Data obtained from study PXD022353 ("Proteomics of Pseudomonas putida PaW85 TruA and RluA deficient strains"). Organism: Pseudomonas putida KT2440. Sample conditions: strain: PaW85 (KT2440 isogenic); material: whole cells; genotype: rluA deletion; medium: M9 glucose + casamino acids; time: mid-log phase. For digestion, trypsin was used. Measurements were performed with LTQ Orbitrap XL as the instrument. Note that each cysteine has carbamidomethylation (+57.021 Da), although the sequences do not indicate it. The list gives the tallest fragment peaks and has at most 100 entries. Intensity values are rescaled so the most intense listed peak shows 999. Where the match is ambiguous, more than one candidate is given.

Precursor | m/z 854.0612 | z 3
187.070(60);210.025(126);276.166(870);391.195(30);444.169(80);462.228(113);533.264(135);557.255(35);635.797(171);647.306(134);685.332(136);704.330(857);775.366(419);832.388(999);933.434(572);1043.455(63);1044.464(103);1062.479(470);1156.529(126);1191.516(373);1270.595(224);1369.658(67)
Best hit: ADEQLNEKDLNVEETGAGNAADTR (firm, 99%)
Modifications: none; Calculated mass: 2559.1685 Da; Protein match: Protein GrpE (grpE, Q88DU1); Organism: Pseudomonas putida; Measured neutral mass: 2559.162 Da; Order not shown by the fragments: A1-D2, E3-Q4, N6-D9, T23-R24
Annotated peaks: 276.166 (y2 +TR), 391.195 (y3 +D), 462.228 (y4 +A), 533.264 (y5 +A), 647.306 (y6 +N), 704.330 (y7 +G), 775.366 (y8 +A), 832.388 (y9 +G), 933.434 (y10 +T), 1062.479 (y11 +E), 1191.516 (y12 +E), 187.070 (b2 +AD), 444.169 (b4 +EQ), 557.255 (b5 +L), 1043.455 (b9), 1156.529 (b10 +L), 1270.595 (b11 +N), 635.797 (b11^2), 1369.658 (b12 +V), 685.332 (b12^2), 1044.464 (y11-H2O)